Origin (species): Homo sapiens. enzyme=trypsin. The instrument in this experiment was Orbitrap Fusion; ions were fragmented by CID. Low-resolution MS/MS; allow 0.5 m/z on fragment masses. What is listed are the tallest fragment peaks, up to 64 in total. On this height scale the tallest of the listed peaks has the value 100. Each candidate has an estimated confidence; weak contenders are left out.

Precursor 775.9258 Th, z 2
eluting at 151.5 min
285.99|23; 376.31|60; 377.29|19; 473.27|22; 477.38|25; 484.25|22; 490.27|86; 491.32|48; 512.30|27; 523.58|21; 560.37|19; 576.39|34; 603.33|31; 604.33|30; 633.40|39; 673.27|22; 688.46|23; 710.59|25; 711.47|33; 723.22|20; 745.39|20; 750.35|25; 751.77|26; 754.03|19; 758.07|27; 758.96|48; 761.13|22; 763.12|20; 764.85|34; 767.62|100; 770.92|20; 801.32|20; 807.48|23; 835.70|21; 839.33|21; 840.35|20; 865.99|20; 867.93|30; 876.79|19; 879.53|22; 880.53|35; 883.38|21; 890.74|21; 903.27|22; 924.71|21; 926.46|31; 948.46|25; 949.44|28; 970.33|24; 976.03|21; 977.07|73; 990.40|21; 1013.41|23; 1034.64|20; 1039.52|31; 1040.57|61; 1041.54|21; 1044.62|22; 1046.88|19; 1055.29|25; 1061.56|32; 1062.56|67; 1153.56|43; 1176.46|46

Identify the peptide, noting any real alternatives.
* DGIILC(cam)EFINK(tmt) (99%)

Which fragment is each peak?
285.99 b3, 376.31 y1, 377.29 y1 M+1, 473.27 y2-NH3, 484.25 a5, 490.27 y2, 512.30 b5, 603.33 y3, 633.40 y8 2+, 750.35 y4, 801.32 b7, 879.53 y5, 948.46 b8, 1039.52 y6, 1061.56 b9

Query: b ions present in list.
b3, b5, b7, b8 and b9.